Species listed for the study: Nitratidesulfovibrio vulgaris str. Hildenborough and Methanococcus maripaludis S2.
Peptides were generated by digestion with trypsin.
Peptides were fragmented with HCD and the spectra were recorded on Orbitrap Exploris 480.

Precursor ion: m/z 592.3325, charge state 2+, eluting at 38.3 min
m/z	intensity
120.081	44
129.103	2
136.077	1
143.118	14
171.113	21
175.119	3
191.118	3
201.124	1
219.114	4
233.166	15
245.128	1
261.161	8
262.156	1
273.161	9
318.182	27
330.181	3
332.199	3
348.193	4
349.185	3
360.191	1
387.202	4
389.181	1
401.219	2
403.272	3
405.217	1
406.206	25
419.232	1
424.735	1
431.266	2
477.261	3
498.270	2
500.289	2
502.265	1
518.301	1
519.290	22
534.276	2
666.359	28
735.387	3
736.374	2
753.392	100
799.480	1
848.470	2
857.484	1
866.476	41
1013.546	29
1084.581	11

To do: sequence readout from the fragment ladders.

Since the precursor at m/z 592.3325 has charge 2+, its neutral mass is 1182.650 Da.

Beginning at water plus a proton (19.018), read the y ions from the C-terminus:
y1 175.119: +156.101 = R
y3 349.185: +174.066 = possibly A + C, or S + S (order not shown)
y4 406.206: +57.021 = G
y5 519.290: +113.084 = L/I
y6 666.359: +147.069 = F
y7 753.392: +87.033 = S
y8 866.476: +113.084 = L/I
y9 1013.546: +147.070 = F
y10 1084.581: +71.035 = A
What is left from the last y ion to MH+: 99.08 = V

From a start of one proton (1.007), the b ions read from the N-terminal end:
b2 171.113: +170.106 = possibly A + V, or G + L/I (order not shown)
b3 318.182: +147.069 = F
b4 431.266: +113.084 = L/I
b5 518.301: +87.035 = S

So far the sequence reads VAFLSFLG<174.066>R, with masses in place of the unread parts. Each L may be isoleucine.

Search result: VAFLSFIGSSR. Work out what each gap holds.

SS weighs 174.064, for the gap of 174.066.
Whole peptide: calculated 1182.640 Da, measured 1182.650.

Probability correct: 99%
Fragment assignments:
175.119 y1
349.185 y3
406.206 y4
519.290 y5
666.359 y6
753.392 y7
866.476 y8
1013.546 y9
1084.581 y10
171.113 b2
318.182 b3
431.266 b4
518.301 b5
245.128 y2-NH3
389.181 y4-NH3
502.265 y5-NH3
735.387 y7-H2O
848.470 y8-H2O
424.735 y8-H2O²⁺
498.270 y9-H2O²⁺
534.276 y10-NH3²⁺
500.289 b5-H2O
143.118 a2
403.272 a4
191.118 internal AF-CO
201.124 internal LS
219.114 internal AF
233.166 internal FL-CO
261.161 internal FL
330.181 internal FLS-H2O
332.199 internal AFL
348.193 internal FLS
405.217 internal SFIG
419.232 internal AFLS
120.081 imm. F